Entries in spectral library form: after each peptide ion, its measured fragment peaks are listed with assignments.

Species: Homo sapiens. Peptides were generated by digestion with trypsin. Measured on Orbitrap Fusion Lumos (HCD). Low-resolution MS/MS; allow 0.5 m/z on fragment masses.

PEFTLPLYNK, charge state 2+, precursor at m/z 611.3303
```text
120.13 (14) <F immonium>
129.21 (18)
130.06 (8)
136.11 (20) <Y immonium>
143.14 (9)
147.08 (11) <y1>
183.18 (10)
185.16 (9)
199.12 (60) <a2>
200.16 (7)
201.13 (8)
211.13 (11)
213.10 (8)
215.21 (10)
226.15 (9)
227.10 (80) <b2>
228.13 (9)
237.11 (9)
243.16 (22) <y2-H2O>
244.14 (17)
245.16 (9)
261.16 (28) <y2>
328.12 (10)
342.25 (7)
344.18 (7)
346.17 (7) <a3>
355.07 (11)
356.02 (18)
374.18 (31) <b3>
408.32 (9)
424.22 (25) <y3>
457.23 (18) <b4-H2O>
475.20 (16) <b4>
488.20 (10)
489.26 (8)
498.27 (11) <y8++>
537.32 (8) <y4>
542.28 (8)
560.28 (10) <a5>
570.30 (14) <b5-H2O>
583.27 (8)
588.27 (11) <b5>
589.45 (8)
593.31 (12)
594.32 (7)
602.42 (11) <prec-H2O++>
617.35 (11) <y5-NH3>
634.35 (100) <y5>
635.34 (28) <y5 isotope>
747.46 (23) <y6>
748.42 (8) <y6 isotope>
766.36 (8)
848.49 (28) <y7>
849.50 (11) <y7 isotope>
878.51 (8)
879.50 (9)
977.60 (10)
978.54 (16) <y8-NH3>
979.52 (10) <y8-NH3 isotope>
995.61 (64) <y8>
996.59 (37) <y8 isotope>
1107.58 (8) <y9-NH3>
1124.65 (32) <y9>
1125.62 (16) <y9 isotope>
```
How sure: secure